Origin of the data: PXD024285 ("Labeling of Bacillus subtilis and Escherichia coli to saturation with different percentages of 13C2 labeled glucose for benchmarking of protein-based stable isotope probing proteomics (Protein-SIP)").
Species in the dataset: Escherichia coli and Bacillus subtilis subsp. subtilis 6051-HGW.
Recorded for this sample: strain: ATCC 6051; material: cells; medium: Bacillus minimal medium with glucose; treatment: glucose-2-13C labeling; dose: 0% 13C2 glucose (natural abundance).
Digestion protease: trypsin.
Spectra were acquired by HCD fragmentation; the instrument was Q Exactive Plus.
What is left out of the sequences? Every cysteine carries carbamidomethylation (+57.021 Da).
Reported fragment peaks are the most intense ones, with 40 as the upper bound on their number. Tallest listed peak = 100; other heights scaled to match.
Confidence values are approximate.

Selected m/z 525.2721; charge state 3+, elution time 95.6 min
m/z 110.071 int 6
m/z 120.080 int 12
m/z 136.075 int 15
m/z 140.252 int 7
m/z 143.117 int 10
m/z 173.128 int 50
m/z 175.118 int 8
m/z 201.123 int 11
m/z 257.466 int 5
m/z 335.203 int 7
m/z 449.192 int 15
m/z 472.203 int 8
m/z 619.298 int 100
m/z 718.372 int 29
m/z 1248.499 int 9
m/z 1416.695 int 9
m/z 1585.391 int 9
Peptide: SIADLGADIVGINCR
Confidence in the match: probable, 90%
Other candidates: none
PTMs: only the fixed ones; Chemical formula: C65H112N20O23S; Calculated mass: 1572.7930 Da; Precursor mass error: +0.9 ppm; Backbone bonds with an ion: 5 of 14; Protein: Bifunctional homocysteine S-methyltransferase/5,10-methylenetetrahydrofolate reductase (yitJ, O06745); Stretches of unproven order: S1-I2, A3-I9, G11-I12, N13-C14
Interpreted peaks: {"a2": 173.128, "y1": 175.118, "b2": 201.123, "y3": 449.192, "y5": 619.298, "y6": 718.372}